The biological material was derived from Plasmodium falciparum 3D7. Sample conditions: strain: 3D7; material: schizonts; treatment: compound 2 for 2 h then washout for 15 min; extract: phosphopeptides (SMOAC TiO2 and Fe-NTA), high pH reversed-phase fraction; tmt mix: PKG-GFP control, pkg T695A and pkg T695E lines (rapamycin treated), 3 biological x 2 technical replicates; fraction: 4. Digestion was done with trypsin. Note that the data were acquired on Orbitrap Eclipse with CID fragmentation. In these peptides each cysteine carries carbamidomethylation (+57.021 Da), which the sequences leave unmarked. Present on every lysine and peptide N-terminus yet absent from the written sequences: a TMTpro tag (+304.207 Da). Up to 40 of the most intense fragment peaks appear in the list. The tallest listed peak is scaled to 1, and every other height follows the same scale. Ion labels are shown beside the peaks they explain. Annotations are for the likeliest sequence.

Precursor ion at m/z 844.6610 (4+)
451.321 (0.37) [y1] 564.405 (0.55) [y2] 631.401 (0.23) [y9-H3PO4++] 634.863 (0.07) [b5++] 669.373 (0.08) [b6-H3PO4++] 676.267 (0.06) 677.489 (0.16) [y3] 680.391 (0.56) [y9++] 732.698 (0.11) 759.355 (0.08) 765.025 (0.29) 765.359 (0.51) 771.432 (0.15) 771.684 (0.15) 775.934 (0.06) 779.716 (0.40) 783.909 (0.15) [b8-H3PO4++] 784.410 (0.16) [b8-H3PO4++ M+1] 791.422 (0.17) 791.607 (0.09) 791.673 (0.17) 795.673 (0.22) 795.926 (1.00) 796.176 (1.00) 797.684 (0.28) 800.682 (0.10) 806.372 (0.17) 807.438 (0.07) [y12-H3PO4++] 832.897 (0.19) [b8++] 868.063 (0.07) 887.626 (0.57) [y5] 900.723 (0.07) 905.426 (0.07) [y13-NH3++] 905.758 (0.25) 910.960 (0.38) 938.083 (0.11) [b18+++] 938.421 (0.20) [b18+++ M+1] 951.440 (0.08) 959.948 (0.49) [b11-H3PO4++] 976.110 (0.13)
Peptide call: CIEKES[Phospho]NDGNT[Phospho]PHAS[Phospho]PLIIK
Probability correct: 85%
Not ruled out: none
PTMs: phosphorylation on S6, phosphorylation on T11 and phosphorylation on S15 | Calculated mass: 3374.6206 Da | Cleavages seen: 7 of 19 | Protein match: AP2 domain transcription factor, putative (PF3D7_0613800, C6KSY0) | Protein positions: 1298-1317 | Order not shown by the fragments: C1-E5, S6-D8, G9-T11, P12-S15, P16-L17